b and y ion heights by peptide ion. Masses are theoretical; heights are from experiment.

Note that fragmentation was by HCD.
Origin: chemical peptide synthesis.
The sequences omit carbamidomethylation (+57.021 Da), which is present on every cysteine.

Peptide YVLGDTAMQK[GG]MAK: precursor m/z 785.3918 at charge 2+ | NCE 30
147.113 [11] = y(1)
218.150 [11] = y(2)
263.139 [100] = b(2)
349.190 [18] = y(3)
376.223 [10] = b(3)
569.273 [8] = y(9)^2
591.328 [21] = y(4)
597.784 [13] = y(10)^2
654.326 [52] = y(11)^2
719.387 [21] = y(5)
720.356 [12] = b(7)
850.427 [44] = y(6)
921.464 [31] = y(7)
1022.512 [36] = y(8)
1137.539 [28] = y(9)
1194.561 [78] = y(10)
1307.645 [77] = y(11)

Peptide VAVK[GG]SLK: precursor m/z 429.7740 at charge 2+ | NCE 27
147.113 [17] = y(1)
171.113 [56] = b(2)
260.197 [5] = y(2)
270.181 [5] = b(3)
344.721 [23] = y(5)^2
347.229 [15] = y(3)
380.240 [13] = y(6)^2
512.319 [3] = b(4)
589.367 [51] = y(4)
688.435 [100] = y(5)
712.435 [3] = b(6)
759.472 [95] = y(6)

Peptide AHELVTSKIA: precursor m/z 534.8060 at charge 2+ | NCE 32
203.139 [28] = y(2)
209.103 [100] = b(2)
331.234 [7] = y(3)
338.146 [56] = b(3)
418.266 [6] = y(4)
451.230 [41] = b(4)
490.282 [34] = b(9)^2
499.287 [15] = y(9)^2
519.314 [12] = y(5)
550.298 [42] = b(5)
618.382 [8] = y(6)
651.346 [22] = b(6)
731.466 [12] = y(7)
738.378 [24] = b(7)
860.509 [24] = y(8)
866.473 [25] = b(8)